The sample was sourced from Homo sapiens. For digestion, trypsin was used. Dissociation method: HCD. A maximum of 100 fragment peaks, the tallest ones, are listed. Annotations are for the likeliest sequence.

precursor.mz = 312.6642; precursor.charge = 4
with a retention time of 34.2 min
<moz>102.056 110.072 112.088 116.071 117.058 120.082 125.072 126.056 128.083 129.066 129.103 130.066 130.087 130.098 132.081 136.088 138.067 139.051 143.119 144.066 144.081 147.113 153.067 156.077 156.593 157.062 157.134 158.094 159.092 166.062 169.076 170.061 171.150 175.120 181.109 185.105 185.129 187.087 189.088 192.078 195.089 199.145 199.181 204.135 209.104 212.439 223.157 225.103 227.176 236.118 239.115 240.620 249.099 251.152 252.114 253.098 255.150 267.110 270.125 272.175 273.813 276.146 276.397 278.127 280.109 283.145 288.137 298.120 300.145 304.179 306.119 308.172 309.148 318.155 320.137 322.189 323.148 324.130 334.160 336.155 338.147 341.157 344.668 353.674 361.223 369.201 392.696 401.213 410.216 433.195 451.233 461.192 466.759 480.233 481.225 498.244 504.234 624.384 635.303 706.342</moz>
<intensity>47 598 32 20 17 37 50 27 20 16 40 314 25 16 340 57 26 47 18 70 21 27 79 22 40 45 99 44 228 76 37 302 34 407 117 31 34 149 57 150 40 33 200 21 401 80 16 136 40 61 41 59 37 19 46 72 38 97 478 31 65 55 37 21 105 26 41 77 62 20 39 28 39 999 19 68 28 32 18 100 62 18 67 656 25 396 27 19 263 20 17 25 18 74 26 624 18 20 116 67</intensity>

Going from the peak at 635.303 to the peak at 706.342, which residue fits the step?
With a residue mass of 71.037, alanine (A) matches the gap of 71.039.

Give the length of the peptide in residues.
The peptide has 10 residues.

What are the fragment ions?
175.120 is y1 +R, 156.593 is y2++ +H, 369.201 is y3 +G, 185.105 is y3++, 498.244 is y4 +E, 635.303 is y5 +H, 318.155 is y5++, 212.439 is y5+++, 706.342 is y6 +A, 353.674 is y6++, 236.118 is y6+++, 410.216 is y7++ +L, 273.813 is y7+++, 466.759 is y8++ +L, 158.094 is y1-NH3, 480.233 is y4-H2O, 240.620 is y4-H2O++, 309.148 is y5-H2O++, 344.668 is y6-H2O++, 298.120 is b2-H2O, 102.056 is a1, 288.137 is a2, 157.134 is int. LA-CO, 181.109 is int. AH-CO, 185.129 is int. LA, 195.089 is int. GH, 199.181 is int. LL-CO, 209.104 is int. AH, 227.176 is int. LL, 239.115 is int. HE-CO, 249.099 is int. HE-H2O, 267.110 is int. HE, 306.119 is int. HEG-H2O, 320.137 is int. AHE-H2O, 322.189 is int. LAH, 324.130 is int. HEG, 338.147 is int. AHE, 451.233 is int. LAHE, 461.192 is int. HEGH, 110.072 is imm(H), 112.088 is imm(R-NH3), 159.092 is imm(W)

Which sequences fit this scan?
EWLLAHEGHR
Certainty: 0.99
Competing matches: none found

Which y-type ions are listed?
y1, y2, y3, y4, y5, y6, y7 and y8.

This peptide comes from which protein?
Methylated-DNA--protein-cysteine methyltransferase (MGMT, P16455), residues 166 to 175.

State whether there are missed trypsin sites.
None.

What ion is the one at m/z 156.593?
At m/z 156.593 the ion is y2++, which denotes the last 2 residues (HR), charge 2+.